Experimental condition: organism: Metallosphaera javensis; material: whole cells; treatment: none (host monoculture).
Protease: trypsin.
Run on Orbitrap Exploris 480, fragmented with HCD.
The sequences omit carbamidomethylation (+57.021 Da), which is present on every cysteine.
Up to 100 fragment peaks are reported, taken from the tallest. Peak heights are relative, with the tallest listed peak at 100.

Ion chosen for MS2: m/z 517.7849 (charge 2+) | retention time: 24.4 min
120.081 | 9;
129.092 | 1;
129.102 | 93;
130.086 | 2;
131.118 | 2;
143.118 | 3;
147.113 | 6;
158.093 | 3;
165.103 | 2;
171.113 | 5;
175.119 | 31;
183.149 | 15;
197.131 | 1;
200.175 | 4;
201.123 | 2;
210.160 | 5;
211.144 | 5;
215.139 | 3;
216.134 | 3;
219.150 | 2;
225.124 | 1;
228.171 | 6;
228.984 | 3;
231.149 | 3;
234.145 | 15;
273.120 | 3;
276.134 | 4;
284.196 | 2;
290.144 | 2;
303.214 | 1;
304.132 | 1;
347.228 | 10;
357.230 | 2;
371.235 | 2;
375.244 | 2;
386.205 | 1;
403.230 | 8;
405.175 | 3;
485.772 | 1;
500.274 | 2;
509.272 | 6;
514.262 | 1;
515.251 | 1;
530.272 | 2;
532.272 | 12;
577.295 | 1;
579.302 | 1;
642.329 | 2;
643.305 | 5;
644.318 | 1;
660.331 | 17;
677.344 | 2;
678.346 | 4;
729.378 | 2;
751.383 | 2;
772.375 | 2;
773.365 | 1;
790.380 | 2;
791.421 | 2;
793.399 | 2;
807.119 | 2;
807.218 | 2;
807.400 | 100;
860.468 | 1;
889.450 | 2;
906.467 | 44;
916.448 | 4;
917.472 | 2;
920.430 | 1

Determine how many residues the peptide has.
8 residues.

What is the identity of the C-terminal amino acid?
That is arginine (R).

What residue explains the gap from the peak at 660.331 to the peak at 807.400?
Peak-to-peak difference 147.069; matches phenylalanine (F), residue mass 147.068.

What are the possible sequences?
KVFQELDR
Reliability: 99%

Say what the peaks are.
{"imm. F": 120.081, "y1-NH3": 158.093, "y1": 175.119, "a2": 200.175, "b2-H2O": 210.160, "b2-NH3": 211.144, "b2": 228.171, "y2-NH3": 273.120, "internal FQ": 276.134, "y2": 290.144, "b3-H2O": 357.230, "y3-NH3": 386.205, "y3": 403.230, "internal FQE": 405.175, "prec-NH3 2+": 509.272, "y4-H2O": 514.262, "y4-NH3": 515.251, "y4": 532.272, "y5-NH3": 643.305, "y5": 660.331, "y6-NH3": 790.380, "y6": 807.400, "y7-NH3": 889.450, "y7": 906.467}

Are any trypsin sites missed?
The sequence shows 1: after K1.

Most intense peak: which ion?
m/z 807.400, ion y6, the last 6 residues (FQELDR), charge 1+.